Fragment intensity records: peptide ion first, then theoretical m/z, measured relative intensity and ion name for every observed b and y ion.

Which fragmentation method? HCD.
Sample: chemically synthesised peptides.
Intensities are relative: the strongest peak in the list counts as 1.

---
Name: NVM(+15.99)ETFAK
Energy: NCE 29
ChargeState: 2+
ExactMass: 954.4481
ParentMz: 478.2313
mass_to_charge: [147.11,214.12,218.15,361.15,365.22,371.68,421.21,466.27,595.31,742.34,841.41]
int: [0.19,0.20,0.14,0.07,0.14,0.05,0.16,0.20,0.38,1.00,0.05]
label: ["y1","b2","y2","b3","y3","y6(2+)","y7(2+)","y4","y5","y6","y7"]

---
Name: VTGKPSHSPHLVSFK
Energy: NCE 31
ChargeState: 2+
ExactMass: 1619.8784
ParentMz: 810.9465
mass_to_charge: [147.11,201.12,258.14,294.18,381.21,386.24,480.28,483.29,514.77,526.29,570.32,571.31,593.37,618.33,620.84,664.36,682.38,707.38,710.89,730.42,737.89,761.41,794.42,827.48,914.51,1028.53,1051.57,1138.60,1141.61,1235.65,1240.68,1327.71,1420.77]
int: [0.12,0.11,0.02,0.13,0.45,0.13,0.20,0.04,0.12,0.02,0.04,0.14,0.11,0.15,0.15,0.08,0.08,0.09,0.14,0.07,0.05,0.11,0.13,0.32,0.18,0.04,0.09,0.08,0.10,1.00,0.14,0.02,0.04]
label: ["y1","b2","b3","y2","y3","b4","y4","b5","b10(2+)","y9(2+)","b6","b11(2+)","y5","y11(2+)","b12(2+)","b13(2+)","y12(2+)","b7","y13(2+)","y6","b14(2+)","y14(2+)","b8","y7","y8","b10","y9","y10","b11","y11","b12","b13","y13"]

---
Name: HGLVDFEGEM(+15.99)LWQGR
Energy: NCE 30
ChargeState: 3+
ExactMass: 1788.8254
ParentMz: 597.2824
mass_to_charge: [175.12,195.09,232.14,273.64,308.17,330.18,335.17,360.20,399.69,403.70,407.24,428.20,468.22,492.72,496.73,522.27,546.28,566.24,659.36,669.34,715.82,798.38,806.40,855.40,935.44,984.44,992.46,1121.50,1131.48,1244.56,1430.64]
int: [0.05,0.07,0.33,0.05,0.09,0.03,0.02,0.47,0.04,0.11,0.18,0.04,0.02,0.04,0.02,0.44,1.00,0.04,0.61,0.47,0.03,0.44,0.28,0.25,0.05,0.32,0.19,0.03,0.18,0.08,0.01]
label: ["y1","b2","y2","y4(2+)","b3","y5(2+)","b6(2+)","y3","b7(2+)","y6(2+)","b4","b8(2+)","y7(2+)","b9(2+)","y8(2+)","b5","y4","b10(2+)","y5","b6","b12(2+)","b7","y6","b8","y7","b9","y8","y9","b10","b11","b12"]

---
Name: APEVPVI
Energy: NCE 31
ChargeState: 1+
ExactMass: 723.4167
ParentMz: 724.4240
mass_to_charge: [169.10,231.17,298.14,328.22,397.21,427.29,494.26,593.33,653.39]
int: [0.19,0.06,1.00,0.87,0.43,0.09,0.07,0.05,0.02]
label: ["b2","y2","b3","y3","b4","y4","b5","b6","y6"]

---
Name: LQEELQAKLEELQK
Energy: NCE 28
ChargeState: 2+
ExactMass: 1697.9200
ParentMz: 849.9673
mass_to_charge: [147.11,242.15,275.17,371.19,388.26,500.24,517.30,613.32,646.34,656.34,664.87,729.40,741.38,759.42,776.91,793.43,887.52,940.51,958.56,1053.59,1086.62,1182.64,1199.70,1311.68,1328.74,1424.76,1457.78,1552.82]
int: [0.25,1.00,0.38,0.38,0.38,0.50,0.25,0.25,0.38,0.25,0.25,0.88,0.25,0.50,0.12,0.50,0.50,0.12,0.75,0.25,0.75,0.38,0.50,0.50,0.25,0.25,0.75,0.12]
label: ["y1","b2","y2","b3","y3","b4","y4","b5","y5","b11(2+)","y11(2+)","y12(2+)","b6","y6","b13(2+)","y13(2+)","y7","b8","y8","b9","y9","b10","y10","b11","y11","b12","y12","b13"]

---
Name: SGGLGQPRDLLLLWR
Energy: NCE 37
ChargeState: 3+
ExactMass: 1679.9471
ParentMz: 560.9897
mass_to_charge: [145.06,175.12,202.08,315.17,361.20,474.28,542.83,587.37,591.36,655.39,683.90,700.45,740.44,768.95,797.46,813.53,868.43,928.56,981.51,1094.60]
int: [0.17,0.14,0.16,0.02,0.05,0.11,0.01,0.10,0.31,0.06,1.00,0.05,0.18,0.45,0.34,0.05,0.02,0.05,0.02,0.01]
label: ["b2","y1","b3","b4","y2","y3","y8(2+)","y4","y9(2+)","y10(2+)","y11(2+)","y5","y12(2+)","y13(2+)","y14(2+)","y6","b9","y7","b10","b11"]

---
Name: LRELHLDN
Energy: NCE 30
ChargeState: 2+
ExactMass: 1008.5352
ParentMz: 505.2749
mass_to_charge: [133.06,248.09,270.19,325.19,361.17,381.73,399.24,439.25,498.23,512.32,611.31,649.38,740.36,762.46,877.49]
int: [0.10,0.15,0.02,0.54,0.07,0.22,0.05,1.00,0.06,0.15,0.02,0.56,0.02,0.10,0.03]
label: ["y1","y2","b2","b5(2+)","y3","b6(2+)","b3","b7(2+)","y4","b4","y5","b5","y6","b6","b7"]